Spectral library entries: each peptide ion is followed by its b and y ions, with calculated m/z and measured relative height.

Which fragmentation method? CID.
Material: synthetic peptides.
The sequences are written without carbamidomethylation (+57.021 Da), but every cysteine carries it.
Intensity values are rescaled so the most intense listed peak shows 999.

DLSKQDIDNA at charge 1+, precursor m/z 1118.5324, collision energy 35
444.245 60 b4
572.304 410 b5
675.294 120 y6
687.331 460 b6
800.415 679 b7
803.389 220 y7
890.421 330 y8
915.442 999 b8
1003.505 420 y9
1029.485 559 b9

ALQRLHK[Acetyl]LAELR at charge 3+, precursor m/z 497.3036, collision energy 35
175.119 30 y1
185.128 50 b2
288.203 500 y2
313.187 10 b3
360.219 180 b6^2
386.240 120 y6^2
417.246 90 y3
445.272 949 b7^2
454.769 130 y7^2
469.288 60 b4
488.283 609 y4
501.814 90 b8^2
511.311 10 y8^2
537.333 200 b9^2
582.372 60 b5
589.362 160 y9^2
601.367 999 y5
601.854 390 b10^2
653.391 919 y10^2
658.396 30 b11^2
709.933 50 y11^2
719.431 160 b6
771.472 220 y6
889.537 10 b7
908.531 10 y7

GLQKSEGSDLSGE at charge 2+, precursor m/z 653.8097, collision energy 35
205.082 210 y2
292.114 509 y3
299.171 170 b3
405.198 160 y4
427.266 140 b4
451.714 20 b9^2
508.256 70 b10^2
514.298 110 b5
520.225 340 y5
551.772 470 b11^2
568.757 859 y11^2
580.283 270 b12^2
607.257 210 y6
625.299 140 y12^2
643.341 679 b6
664.278 300 y7
700.362 210 b7
787.394 370 b8
793.321 140 y8
880.353 290 y9
902.421 290 b9
1008.448 300 y10
1015.505 999 b10
1102.537 410 b11
1136.507 70 y11
1159.559 90 b12

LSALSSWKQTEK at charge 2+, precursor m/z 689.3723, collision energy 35
201.123 10 b2
272.160 100 b3
276.155 40 y2
377.203 120 y3
385.245 50 b4
410.222 50 y6^2
472.277 70 b5
497.254 130 y8^2
505.262 170 y4
553.796 220 y9^2
559.309 20 b6
589.314 679 y10^2
616.320 40 b11^2
633.357 739 y5
745.388 30 b7
819.436 290 y6
873.483 50 b8
906.468 549 y7
993.500 999 y8
1001.541 110 b9
1102.589 80 b10
1106.584 120 y9
1177.621 90 y10
1231.632 240 b11
1264.653 20 y11

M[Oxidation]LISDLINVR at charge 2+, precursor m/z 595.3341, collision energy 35
175.119 10 y1
261.127 200 b2
274.187 40 y2
374.211 490 b3
388.230 210 y3
461.243 40 b4
501.314 150 y4
576.270 60 b5
614.398 120 y5
689.354 80 b6
729.425 150 y6
802.438 90 b7
816.457 999 y7
916.481 30 b8
929.541 480 y8
1015.549 50 b9
1042.625 20 y9

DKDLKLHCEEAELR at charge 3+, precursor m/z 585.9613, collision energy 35
175.119 10 y1
209.126 40 y3^2
244.129 60 b2
288.203 340 y2
357.213 20 b6^2
359.156 60 b3
417.246 40 y3
425.743 70 b7^2
453.703 110 y7^2
472.240 40 b4
488.283 90 y4
505.758 70 b8^2
522.232 130 y8^2
570.279 70 b9^2
578.774 70 y9^2
600.335 20 b5
617.325 100 y5
634.801 50 b10^2
642.822 160 y10^2
670.319 40 b11^2
699.364 400 y11^2
713.419 30 b6
734.840 450 b12^2
746.368 100 y6
756.877 999 y12^2
791.383 30 b13^2
850.478 50 b7
906.399 130 y7
1043.458 50 y8
1156.542 20 y9

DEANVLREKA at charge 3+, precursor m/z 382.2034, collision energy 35
218.150 20 y2
245.077 180 b2
252.150 30 y4^2
308.692 40 y5^2
347.193 20 y3
358.227 70 y6^2
415.248 240 y7^2
450.767 999 y8^2
515.288 20 y9^2
529.225 70 b5